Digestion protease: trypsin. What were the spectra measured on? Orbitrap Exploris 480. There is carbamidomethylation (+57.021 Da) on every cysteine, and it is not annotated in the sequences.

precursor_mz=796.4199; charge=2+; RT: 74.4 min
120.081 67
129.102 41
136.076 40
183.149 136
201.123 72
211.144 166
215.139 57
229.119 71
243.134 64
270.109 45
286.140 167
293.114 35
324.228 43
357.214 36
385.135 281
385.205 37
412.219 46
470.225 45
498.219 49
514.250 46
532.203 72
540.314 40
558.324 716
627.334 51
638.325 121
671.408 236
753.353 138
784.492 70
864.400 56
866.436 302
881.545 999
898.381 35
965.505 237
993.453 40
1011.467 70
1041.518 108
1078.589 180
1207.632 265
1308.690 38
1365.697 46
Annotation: 638.325 = y6; 753.353 = y7 +D; 866.436 = y8 +I; 965.505 = y9 +V; 1078.589 = y10 +L; 1207.632 = y11 +E; 229.119 = b2 +DL; 286.140 = b3 +G; 385.205 = b4 +V; 514.250 = b5 +E; 627.334 = b6 +L; 201.123 = a2; 357.214 = a4; 120.081 = imm. F
Candidate: DLGVELVIDSTGAFR - 0.99
Mods: none | Error: -0.1 ppm | Share of listed intensity explained: 33% | Bond coverage: 8 of 14 | Measured neutral mass: 1590.825 Da
Probably co-isolated: ELLSEYEFPGDDIPIIPGSGLK (3+), giving 243.134 = b2; 558.324 = y6; 671.408 = y7; 784.492 = y8; 864.400 = b7; 881.545 = y9; 1011.467 = b8